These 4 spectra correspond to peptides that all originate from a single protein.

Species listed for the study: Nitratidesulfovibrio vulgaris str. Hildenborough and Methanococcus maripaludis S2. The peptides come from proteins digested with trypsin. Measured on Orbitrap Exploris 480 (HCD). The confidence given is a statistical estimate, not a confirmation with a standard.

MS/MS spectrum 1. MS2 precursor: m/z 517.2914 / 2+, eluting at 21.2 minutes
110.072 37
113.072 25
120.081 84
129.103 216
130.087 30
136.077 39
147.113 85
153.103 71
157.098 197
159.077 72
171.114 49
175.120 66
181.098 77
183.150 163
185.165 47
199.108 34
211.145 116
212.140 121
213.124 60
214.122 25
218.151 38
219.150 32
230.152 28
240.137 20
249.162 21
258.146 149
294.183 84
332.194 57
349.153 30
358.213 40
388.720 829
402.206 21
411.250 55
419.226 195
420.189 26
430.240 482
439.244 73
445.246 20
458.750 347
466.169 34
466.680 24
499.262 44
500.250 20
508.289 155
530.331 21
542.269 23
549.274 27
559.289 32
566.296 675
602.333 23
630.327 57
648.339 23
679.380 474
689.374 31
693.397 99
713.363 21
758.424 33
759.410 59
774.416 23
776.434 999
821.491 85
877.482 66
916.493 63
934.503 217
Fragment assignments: 147.11 y1; 218.15 y2; 332.19 y3; 419.23 y4; 566.30 y5; 679.38 y6; 776.43 y7; 388.72 y7^2; 877.48 y8; 439.24 y8^2; 934.50 y9; 157.10 b2; 258.15 b3; 130.09 y1-NH3; 549.27 y5-NH3; 758.42 y7-H2O; 759.41 y7-NH3; 430.24 y8-H2O^2; 916.49 y9-H2O; 458.75 y9-H2O^2; 240.14 b3-H2O; 129.10 a2; 230.15 a3; 508.29 prec-H2O^2; 159.08 int GT; 171.11 int TP-CO; 181.10 int TP-H2O; 183.15 int PL-CO; 199.11 int TP; 211.15 int PL; 349.15 int FSN; 358.21 int PLF; 420.19 int FSNA; 445.25 int PLFS; 559.29 int PLFSN; 630.33 int PLFSNA; 120.08 immonium F
Ranked matches:
1. VGTPLFSNAK (prob. 99%)

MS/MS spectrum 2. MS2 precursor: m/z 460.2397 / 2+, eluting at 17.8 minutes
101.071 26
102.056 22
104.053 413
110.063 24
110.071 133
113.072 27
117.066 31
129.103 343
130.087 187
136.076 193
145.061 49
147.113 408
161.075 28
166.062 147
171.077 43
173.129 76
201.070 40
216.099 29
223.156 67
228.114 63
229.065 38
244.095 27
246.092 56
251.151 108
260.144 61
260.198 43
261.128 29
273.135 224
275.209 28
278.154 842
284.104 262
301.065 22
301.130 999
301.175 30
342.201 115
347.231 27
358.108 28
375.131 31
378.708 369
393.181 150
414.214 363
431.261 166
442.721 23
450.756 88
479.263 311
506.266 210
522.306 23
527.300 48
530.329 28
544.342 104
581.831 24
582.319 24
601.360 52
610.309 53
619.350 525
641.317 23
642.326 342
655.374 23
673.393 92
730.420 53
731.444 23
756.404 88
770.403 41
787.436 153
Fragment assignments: 147.11 y1; 278.15 y2; 393.18 y3; 506.27 y4; 619.35 y5; 756.40 y6; 378.71 y6^2; 301.13 b2; 414.21 b3; 527.30 b4; 642.33 b5; 129.10 y1-H2O; 130.09 y1-NH3; 260.14 y2-H2O; 261.13 y2-NH3; 301.18 y5-H2O^2; 273.14 a2; 223.16 int HI-CO; 251.15 int HI; 342.20 int IID; 479.26 int HIID; 104.05 immonium M; 110.07 immonium H; 136.08 immonium Y
Ranked matches:
1. YHIIDMK (prob. 99%)

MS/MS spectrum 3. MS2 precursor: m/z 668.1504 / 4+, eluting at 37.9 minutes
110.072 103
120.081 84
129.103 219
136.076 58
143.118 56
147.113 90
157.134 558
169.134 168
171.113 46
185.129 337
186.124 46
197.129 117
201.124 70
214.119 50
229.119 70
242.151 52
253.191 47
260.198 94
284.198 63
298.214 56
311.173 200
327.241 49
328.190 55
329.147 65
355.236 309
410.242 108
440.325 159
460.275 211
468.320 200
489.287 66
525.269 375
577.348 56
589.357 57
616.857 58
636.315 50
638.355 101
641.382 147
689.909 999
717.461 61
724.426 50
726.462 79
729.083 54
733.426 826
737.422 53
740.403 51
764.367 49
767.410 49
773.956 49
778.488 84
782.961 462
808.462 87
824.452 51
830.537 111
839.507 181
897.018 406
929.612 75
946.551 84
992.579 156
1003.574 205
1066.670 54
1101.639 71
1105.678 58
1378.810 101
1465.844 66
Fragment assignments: 147.11 y1; 260.20 y2; 589.36 y5; 717.46 y6; 830.54 y7; 929.61 y8; 1066.67 y9; 577.35 y10^2; 641.38 y12^2; 1378.81 y13; 689.91 y13^2; 460.28 y13^3; 1465.84 y14; 733.43 y14^2; 489.29 y14^3; 782.96 y15^2; 839.51 y16^2; 897.02 y17^2; 946.55 y18^2; 1003.57 y19^2; 1101.64 y21^2; 185.13 b2; 298.21 b3; 355.24 b4; 468.32 b5; 778.49 b8; 992.58 b10; 1105.68 b11; 129.10 y1-H2O; 724.43 y14-H2O^2; 773.96 y15-H2O^2; 157.13 a2; 327.24 a4; 440.33 a5; 143.12 int LG-CO; 169.13 int PV-CO; 171.11 int LG; 186.12 int VN-CO; 197.13 int PV; 201.12 int DI-CO; 214.12 int VN; 229.12 int DI; 284.20 int ILG; 311.17 int PVN; 328.19 int VDI; 329.15 int NVD; 410.24 int PVNV; 525.27 int PVNVD; 638.36 int PVNVDI; 110.07 immonium H
Ranked matches:
1. AILGLPVNVDIVSPGASHVIKSEILK (prob. 99%)

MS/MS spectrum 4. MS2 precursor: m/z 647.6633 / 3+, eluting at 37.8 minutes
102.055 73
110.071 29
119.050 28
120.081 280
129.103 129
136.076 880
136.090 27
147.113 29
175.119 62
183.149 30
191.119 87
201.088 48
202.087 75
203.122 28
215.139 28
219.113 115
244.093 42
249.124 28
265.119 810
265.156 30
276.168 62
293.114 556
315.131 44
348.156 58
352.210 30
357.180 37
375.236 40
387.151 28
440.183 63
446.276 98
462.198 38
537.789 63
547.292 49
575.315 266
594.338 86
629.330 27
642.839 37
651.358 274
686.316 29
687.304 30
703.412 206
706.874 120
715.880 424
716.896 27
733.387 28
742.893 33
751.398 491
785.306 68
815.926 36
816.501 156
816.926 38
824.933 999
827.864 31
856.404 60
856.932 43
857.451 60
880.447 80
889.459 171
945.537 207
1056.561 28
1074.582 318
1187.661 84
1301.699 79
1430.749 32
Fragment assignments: 175.12 y1; 276.17 y2; 375.24 y3; 446.28 y4; 575.32 y5; 703.41 y6; 352.21 y6^2; 816.50 y7; 945.54 y8; 1074.58 y9; 537.79 y9^2; 1187.66 y10; 594.34 y10^2; 1301.70 y11; 651.36 y11^2; 1430.75 y12; 715.88 y12^2; 751.40 y13^2; 824.93 y14^2; 889.46 y15^2; 293.11 b2; 440.18 b3; 1056.56 y9-H2O; 642.84 y11-NH3^2; 706.87 y12-H2O^2; 742.89 y13-NH3^2; 815.93 y14-H2O^2; 880.45 y15-H2O^2; 265.12 a2; 191.12 int FA-CO; 201.09 int AE; 219.11 int FA; 244.09 int EN; 315.13 int AEN; 348.16 int EFA; 357.18 int ENL; 462.20 int FAEN; 102.06 immonium E; 120.08 immonium F; 136.08 immonium Y
Ranked matches:
1. YEFAENLEELKEAVTR (prob. 99%)

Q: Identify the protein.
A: Formate-dependent phosphoribosylglycinamide formyltransferase (purT, Q6M0Z5, Methanococcus maripaludis).

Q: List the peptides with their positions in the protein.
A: VGTPLFSNAK (2-11), YHIIDMK (54-60), YEFAENLEELKEAVTR (130-145), AILGLPVNVDIVSPGASHVIKSEILK (304-329).

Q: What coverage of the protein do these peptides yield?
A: 15%, that is 59 of 388 residues.